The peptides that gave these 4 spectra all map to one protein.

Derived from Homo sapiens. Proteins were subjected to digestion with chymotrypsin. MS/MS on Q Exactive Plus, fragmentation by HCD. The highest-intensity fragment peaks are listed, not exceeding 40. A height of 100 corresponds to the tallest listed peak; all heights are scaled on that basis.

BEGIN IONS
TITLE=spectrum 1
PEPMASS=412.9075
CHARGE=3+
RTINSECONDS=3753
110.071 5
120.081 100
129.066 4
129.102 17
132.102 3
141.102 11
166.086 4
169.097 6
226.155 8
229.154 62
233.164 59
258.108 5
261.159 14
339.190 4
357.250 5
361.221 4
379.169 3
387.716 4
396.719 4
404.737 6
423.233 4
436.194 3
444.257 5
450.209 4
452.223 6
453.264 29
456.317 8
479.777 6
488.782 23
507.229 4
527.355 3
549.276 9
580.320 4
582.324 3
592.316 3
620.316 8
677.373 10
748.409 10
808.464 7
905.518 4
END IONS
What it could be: {"FIAPSGHGLKPL": 0.99}
Marked peaks:
ion	m/z
y1	132.10
y2	229.15
y3	357.25
y5	527.36
y7 2+	361.22
y8	808.46
y8 2+	404.74
y9	905.52
y9 2+	453.26
y10 2+	488.78
b2	261.16
y9-H2O 2+	444.26
y10-H2O 2+	479.78
a2	233.16
int AP-CO	141.10
int AP	169.10
int KP	226.16
int PSGH	379.17
int PSGHG	436.19
int PSGHGL	549.28
Imm-H	110.07
Imm-F	120.08

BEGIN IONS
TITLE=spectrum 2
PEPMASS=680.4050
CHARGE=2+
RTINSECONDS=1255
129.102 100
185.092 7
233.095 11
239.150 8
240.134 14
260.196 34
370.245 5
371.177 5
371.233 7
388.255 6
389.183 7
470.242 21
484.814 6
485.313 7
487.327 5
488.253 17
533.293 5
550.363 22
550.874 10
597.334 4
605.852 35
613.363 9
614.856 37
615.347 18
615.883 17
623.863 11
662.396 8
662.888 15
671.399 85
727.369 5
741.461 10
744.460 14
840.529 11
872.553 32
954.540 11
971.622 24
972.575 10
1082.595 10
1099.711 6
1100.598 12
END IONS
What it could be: {"EMKVKEKVQKL": 0.99}
Marked peaks:
ion	m/z
y2	260.20
y3	388.26
y4	487.33
y6	744.46
y7	872.55
y8	971.62
y9	1099.71
y9 2+	550.36
y10 2+	615.88
b3	389.18
b4	488.25
b10 2+	614.86
y3-H2O	370.25
b3-H2O	371.18
b4-H2O	470.24
b8-H2O	954.54
b9-H2O	1082.60
b10-H2O 2+	605.85
a2	233.10
parent-H2O 2+	671.40

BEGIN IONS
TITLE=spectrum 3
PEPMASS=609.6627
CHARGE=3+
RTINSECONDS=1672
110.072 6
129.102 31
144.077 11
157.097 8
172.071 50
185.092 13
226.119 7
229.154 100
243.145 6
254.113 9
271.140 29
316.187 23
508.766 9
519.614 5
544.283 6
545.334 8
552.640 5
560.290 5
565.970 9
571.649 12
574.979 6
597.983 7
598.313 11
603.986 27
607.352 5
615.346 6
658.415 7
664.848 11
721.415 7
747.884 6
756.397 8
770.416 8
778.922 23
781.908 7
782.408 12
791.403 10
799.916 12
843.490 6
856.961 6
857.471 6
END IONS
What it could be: {"NGVDNNKNKGQLTKSPL": 0.99}
Marked peaks:
ion	m/z
y2	229.15
y3	316.19
y5	545.33
y6	658.42
y8	843.49
y13 2+	721.42
y14 2+	778.92
y14 3+	519.61
y15 3+	552.64
y16 2+	856.96
y16 3+	571.65
b2	172.07
b3	271.14
b14 2+	756.40
b15 2+	799.92
y14-NH3 2+	770.42
b3-NH3	254.11
b14-NH3 2+	747.88
b15-NH3 2+	791.40
a2	144.08
a3	243.15
parent-NH3 3+	603.99
int GV-CO	129.10
int GV	157.10
int SP	185.09

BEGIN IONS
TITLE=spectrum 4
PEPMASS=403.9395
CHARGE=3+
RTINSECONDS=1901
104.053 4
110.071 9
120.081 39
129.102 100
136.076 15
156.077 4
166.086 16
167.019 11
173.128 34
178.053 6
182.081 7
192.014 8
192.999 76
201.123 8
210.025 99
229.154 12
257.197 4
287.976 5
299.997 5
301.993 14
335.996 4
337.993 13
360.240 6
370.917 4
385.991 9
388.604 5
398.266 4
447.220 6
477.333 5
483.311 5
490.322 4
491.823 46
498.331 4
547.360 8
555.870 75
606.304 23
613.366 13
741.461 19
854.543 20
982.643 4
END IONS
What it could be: {"VKKIKDRLPL": 0.99}
Marked peaks:
ion	m/z
y2	229.15
y5	613.37
y6	741.46
y7	854.54
y8	982.64
y8 2+	491.82
y9 2+	555.87
y9 3+	370.92
y8-NH3 2+	483.31
y9-NH3 2+	547.36
parent-NH3 3+	398.27

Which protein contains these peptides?
Septin-7 (SEPTIN7, Q16181).

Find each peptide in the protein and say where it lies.
FIAPSGHGLKPL (164-175), VKKIKDRLPL (237-246), NGVDNNKNKGQLTKSPL (320-336), EMKVKEKVQKL (362-372).

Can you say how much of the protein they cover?
11% (50 of 437 residues).